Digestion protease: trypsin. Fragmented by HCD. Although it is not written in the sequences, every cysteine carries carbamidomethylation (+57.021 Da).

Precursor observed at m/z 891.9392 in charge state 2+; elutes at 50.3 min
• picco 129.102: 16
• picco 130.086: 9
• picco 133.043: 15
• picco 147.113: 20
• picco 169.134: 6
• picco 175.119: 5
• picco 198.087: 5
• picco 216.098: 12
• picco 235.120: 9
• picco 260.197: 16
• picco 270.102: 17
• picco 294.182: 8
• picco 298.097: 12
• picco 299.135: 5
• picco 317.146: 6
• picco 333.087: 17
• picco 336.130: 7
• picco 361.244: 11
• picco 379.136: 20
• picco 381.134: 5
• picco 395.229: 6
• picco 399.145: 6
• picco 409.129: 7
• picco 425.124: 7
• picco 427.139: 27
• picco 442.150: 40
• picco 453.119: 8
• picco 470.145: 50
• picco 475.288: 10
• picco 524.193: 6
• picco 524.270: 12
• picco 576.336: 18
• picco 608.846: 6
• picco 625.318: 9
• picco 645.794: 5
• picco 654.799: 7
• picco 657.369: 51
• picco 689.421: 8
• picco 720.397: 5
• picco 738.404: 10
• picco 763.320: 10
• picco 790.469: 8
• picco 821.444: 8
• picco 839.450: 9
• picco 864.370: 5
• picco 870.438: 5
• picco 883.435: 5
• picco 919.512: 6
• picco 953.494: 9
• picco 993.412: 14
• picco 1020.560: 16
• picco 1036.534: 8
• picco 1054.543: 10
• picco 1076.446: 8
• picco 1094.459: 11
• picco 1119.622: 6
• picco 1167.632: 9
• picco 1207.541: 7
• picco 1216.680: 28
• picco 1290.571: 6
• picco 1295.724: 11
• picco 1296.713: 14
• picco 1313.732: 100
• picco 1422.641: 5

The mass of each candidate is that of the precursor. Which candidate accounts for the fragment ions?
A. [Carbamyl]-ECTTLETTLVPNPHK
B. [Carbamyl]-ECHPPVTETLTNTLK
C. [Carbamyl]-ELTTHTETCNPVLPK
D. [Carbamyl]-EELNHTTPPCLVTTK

Option B.

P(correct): 0.99
Assigned peaks: 1313.732 (y12), 657.369 (y12++), 470.145 (b3), 442.150 (a3), 1216.680 (y11), 147.113 (y1), 576.336 (y5), 270.102 (internal CH-CO), 333.087 (b2), 129.102 (y1-H2O), 1020.560 (y9), 260.197 (y2), 133.043 (immonium C(cam)), 993.412 (b8), 1296.713 (y12-NH3), 216.098 (internal TN), 524.270 (internal PPVTE), 298.097 (internal CH), 361.244 (y3), 1295.724 (y12-H2O), 1094.459 (b9), 475.288 (y4), 763.320 (b6), 235.120 (internal HP), 130.086 (y1-NH3), 625.318 (internal PPVTET), 294.182 (internal PPV), 689.421 (y6), 790.469 (y7), 1076.446 (b9-H2O), 654.799 (b11++), 1207.541 (b10), 317.146 (internal TNT), 395.229 (internal PPVT), 1290.571 (b11-H2O), 608.846 (y11++), 919.512 (y8), 1119.622 (y10), 645.794 (b11-H2O++), 1422.641 (b12), 864.370 (b7), 198.087 (internal TN-H2O), 299.135 (internal TNT-H2O)